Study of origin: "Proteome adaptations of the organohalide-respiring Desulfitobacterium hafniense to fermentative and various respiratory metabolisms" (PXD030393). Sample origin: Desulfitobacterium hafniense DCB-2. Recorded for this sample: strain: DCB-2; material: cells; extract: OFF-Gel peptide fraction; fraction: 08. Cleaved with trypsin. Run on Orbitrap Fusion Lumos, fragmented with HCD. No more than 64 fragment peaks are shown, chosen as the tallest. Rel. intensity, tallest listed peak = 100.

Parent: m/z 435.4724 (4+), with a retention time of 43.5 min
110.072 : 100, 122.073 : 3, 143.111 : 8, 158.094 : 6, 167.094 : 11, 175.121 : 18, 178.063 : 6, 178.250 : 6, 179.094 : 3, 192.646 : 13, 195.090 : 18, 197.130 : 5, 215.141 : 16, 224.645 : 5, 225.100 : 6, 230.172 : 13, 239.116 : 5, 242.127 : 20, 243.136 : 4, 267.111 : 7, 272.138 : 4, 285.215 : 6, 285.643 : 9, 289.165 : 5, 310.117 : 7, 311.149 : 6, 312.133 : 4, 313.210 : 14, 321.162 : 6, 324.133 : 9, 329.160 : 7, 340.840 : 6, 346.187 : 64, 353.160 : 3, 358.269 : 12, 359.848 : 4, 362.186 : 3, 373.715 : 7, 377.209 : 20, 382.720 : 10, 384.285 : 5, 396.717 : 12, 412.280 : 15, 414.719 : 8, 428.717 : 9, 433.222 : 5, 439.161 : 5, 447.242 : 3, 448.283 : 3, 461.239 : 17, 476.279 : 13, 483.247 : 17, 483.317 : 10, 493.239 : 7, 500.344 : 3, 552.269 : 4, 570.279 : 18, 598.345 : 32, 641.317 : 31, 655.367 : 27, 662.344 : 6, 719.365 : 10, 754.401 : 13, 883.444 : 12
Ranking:
1) [TMT6plex]-M[Oxidation]VADGHEIASHGNR (99%)
Modified residues: a TMT 6/10/11-plex tag on the N-terminus and oxidation on M1 | Elemental formula: C68[13C]4H116N23[15N]O24S | Theoretical neutral mass: 1737.8420 Da | Precursor error: +10.6 ppm | Share of listed intensity explained: 79% | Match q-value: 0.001 | Protein match: Polysaccharide deacetylase (Dhaf_3012, B8FYW2) | Protein's organism: Desulfitobacterium hafniense | Measured neutral mass: 1737.860 Da
Identified fragments: 110.072 = imm H; 158.094 = y_1-NH3; 167.094 = internal GH-CO; 175.121 = y_1; 195.090 = internal GH; 215.141 = internal EI-CO; 225.100 = internal SH; 230.172 = tag ion; 239.116 = internal HE-CO; 242.127 = y_4++; 243.136 = internal EI; 267.111 = internal HE; 272.138 = y_2-NH3; 285.643 = y_5++; 289.165 = y_2; 310.117 = internal DGH; 321.162 = y_6++; 324.133 = internal GHE; 329.160 = y_3-NH3; 340.840 = y_9+++; 346.187 = y_3; 353.160 = internal ASHG; 359.848 = y_10+++; 377.209 = b_1; 412.280 = b_2-CH4SO; 428.717 = b_6++; 433.222 = y_8-H2O++; 439.161 = internal DGHE; 448.283 = a_2; 476.279 = b_2; 483.247 = y_4; 483.317 = b_3-CH4SO; 493.239 = b_7++; 552.269 = y_5-H2O; 570.279 = y_5; 598.345 = b_4-CH4SO; 641.317 = y_6; 655.367 = b_5-CH4SO; 662.344 = b_4; 719.365 = b_5; 754.401 = y_7; 883.444 = y_8